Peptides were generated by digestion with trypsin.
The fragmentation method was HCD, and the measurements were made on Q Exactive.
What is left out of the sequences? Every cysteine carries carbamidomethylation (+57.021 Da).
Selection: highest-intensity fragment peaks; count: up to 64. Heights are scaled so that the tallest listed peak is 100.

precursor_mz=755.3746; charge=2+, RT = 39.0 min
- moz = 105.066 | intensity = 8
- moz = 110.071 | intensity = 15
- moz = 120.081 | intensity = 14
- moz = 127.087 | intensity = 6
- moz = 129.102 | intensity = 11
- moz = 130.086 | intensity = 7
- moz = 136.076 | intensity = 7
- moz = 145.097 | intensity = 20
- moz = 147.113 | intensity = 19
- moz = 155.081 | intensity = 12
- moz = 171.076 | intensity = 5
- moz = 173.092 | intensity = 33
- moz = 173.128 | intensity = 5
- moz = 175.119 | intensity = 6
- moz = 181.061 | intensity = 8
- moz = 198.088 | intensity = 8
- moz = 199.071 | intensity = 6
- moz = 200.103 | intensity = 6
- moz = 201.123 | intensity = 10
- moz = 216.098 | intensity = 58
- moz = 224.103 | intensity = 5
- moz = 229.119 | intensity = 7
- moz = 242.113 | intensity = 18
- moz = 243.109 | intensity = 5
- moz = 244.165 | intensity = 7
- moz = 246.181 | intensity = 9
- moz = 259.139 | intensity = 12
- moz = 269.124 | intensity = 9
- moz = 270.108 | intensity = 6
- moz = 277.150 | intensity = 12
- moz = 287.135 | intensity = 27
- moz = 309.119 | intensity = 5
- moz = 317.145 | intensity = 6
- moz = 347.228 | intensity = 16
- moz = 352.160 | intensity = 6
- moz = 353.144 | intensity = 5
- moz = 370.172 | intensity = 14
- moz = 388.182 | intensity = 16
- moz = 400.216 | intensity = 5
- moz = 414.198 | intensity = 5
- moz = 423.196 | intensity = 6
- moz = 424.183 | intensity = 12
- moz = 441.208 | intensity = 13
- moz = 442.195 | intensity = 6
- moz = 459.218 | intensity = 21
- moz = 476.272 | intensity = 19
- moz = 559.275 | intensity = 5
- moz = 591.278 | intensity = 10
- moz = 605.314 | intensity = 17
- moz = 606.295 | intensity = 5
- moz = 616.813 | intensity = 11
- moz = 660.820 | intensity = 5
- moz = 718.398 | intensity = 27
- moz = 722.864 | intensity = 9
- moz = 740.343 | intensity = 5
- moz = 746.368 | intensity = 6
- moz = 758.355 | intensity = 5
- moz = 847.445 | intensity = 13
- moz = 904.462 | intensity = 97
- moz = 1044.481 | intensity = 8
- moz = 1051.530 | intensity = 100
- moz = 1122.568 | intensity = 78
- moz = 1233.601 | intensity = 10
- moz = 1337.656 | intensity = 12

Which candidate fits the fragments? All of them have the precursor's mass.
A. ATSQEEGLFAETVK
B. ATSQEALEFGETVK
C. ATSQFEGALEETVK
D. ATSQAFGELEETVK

D, peptide ATSQAFGELEETVK.

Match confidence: 99%
Identified fragments: Imm-F at 120.08, y1-H2O at 129.10, y1-NH3 at 130.09, a2 at 145.10, y1 at 147.11, b2-H2O at 155.08, b2 at 173.09, int(TV-CO) at 173.13, int(SQ-H2O) at 198.09, int(QA) at 200.10, int(TV) at 201.12, int(SQ) at 216.10, b3-H2O at 242.11, y2 at 246.18, int(SQA-H2O) at 269.12, int(SQA) at 287.14, int(TSQ) at 317.15, y3 at 347.23, b4-H2O at 370.17, b4 at 388.18, b5-H2O at 441.21, b5-NH3 at 442.20, b5 at 459.22, y4 at 476.27, y5 at 605.31, y11-H2O^2+ at 616.81, y12-NH3^2+ at 660.82, y6 at 718.40, parent-H2O^2+ at 746.37, y7 at 847.45, y8 at 904.46, y9 at 1051.53, y10 at 1122.57, y11-NH3 at 1233.60, y12 at 1337.66